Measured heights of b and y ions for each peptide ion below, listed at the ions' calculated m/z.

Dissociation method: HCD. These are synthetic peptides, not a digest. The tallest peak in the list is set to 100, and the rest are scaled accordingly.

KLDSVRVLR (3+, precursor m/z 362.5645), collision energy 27
175.119,4 = y1
288.203,1 = y2
365.240,22 = y6++
387.271,2 = y3
422.754,34 = y7++
479.296,100 = y8++

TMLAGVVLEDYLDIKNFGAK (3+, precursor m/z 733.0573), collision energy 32
147.113,7 = y1
218.150,4 = y2
233.095,100 = b2
275.171,10 = y3
346.180,35 = b3
389.235,3 = y7++
417.217,6 = b4
422.240,7 = y4
474.238,3 = b5
503.290,2 = y9++
536.283,15 = y5
573.307,4 = b6
584.822,5 = y10++
642.335,8 = y11++
664.378,21 = y6
706.856,14 = y12++
763.398,32 = y13++
777.462,19 = y7
812.933,40 = y14++
862.467,8 = y15++
890.978,35 = y16++
892.489,34 = y8
926.496,32 = y17++
983.038,25 = y18++
1005.573,17 = y9
1168.636,14 = y10
1283.663,17 = y11
1412.706,15 = y12
1525.790,10 = y13
1624.858,3 = y14

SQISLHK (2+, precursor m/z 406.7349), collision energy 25
147.113,9 = y1
216.098,76 = b2
284.172,13 = y2
299.190,1 = y5++
329.182,6 = b3
363.219,6 = y6++
397.256,5 = y3
484.288,42 = y4
597.372,100 = y5
666.357,3 = b6
725.430,1 = y6

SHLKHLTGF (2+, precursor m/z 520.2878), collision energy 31
166.086,28 = y1
223.108,24 = y2
225.098,100 = b2
324.155,14 = y3
338.182,25 = b3
358.714,10 = b6++
409.238,30 = b7++
437.239,8 = y4
437.748,19 = b8++
466.277,8 = b4
476.772,28 = y8++
574.298,15 = y5
603.336,5 = b5
702.393,27 = y6
716.420,17 = b6
815.477,47 = y7
817.468,5 = b7

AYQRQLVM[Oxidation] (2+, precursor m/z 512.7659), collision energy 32
166.053,100 = y1
235.108,6 = b2
265.122,23 = y2
324.167,5 = b5++
363.166,1 = b3
380.709,4 = b6++
430.243,2 = b7++
519.267,12 = b4
647.326,21 = b5
662.365,12 = y5
760.410,43 = b6
790.424,25 = y6
859.478,33 = b7
953.487,1 = y7

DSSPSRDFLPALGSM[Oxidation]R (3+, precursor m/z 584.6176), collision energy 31
175.119,4 = y1
203.066,4 = b2
290.150,4 = y5++
374.195,97 = y7++
409.186,6 = y3
446.693,5 = b8++
466.208,63 = y4
503.235,5 = b9++
551.762,5 = b10++
579.292,55 = y5
630.284,3 = b6
650.329,40 = y6
731.877,23 = y13++
745.311,16 = b7
747.382,98 = y7
775.393,11 = y14++
892.380,76 = b8
1005.464,100 = b9
1173.553,14 = b11

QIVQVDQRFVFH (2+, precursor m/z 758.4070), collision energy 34
156.077,100 = y1
242.150,37 = b2
303.145,43 = y2
341.218,16 = b3
402.214,4 = y3
417.224,3 = y6++
469.277,4 = b4
549.282,4 = y4
568.345,1 = b5
588.301,5 = y9++
637.836,9 = y10++
680.872,3 = b11++
694.378,1 = y11++
705.383,5 = y5
833.442,42 = y6
948.469,20 = y7
967.532,2 = b8
1047.537,19 = y8
1114.600,3 = b9
1175.596,28 = y9
1213.669,7 = b10
1274.664,37 = y10
1360.737,8 = b11
1387.748,1 = y11

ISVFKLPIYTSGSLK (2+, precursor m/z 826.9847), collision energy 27
147.113,3 = y1
201.123,4 = b2
260.197,2 = y2
300.192,8 = b3
404.250,2 = y4
447.260,10 = b4
491.282,3 = y5
575.355,13 = b5
592.330,4 = y6
603.858,6 = y11++
677.392,12 = y12++
688.439,47 = b6
726.927,8 = y13++
755.393,5 = y7
770.443,11 = y14++
868.477,2 = y8
898.576,2 = b8
965.530,100 = y9
1061.639,2 = b9
1078.614,37 = y10
1206.709,13 = y11
1353.778,7 = y12
1393.773,1 = b13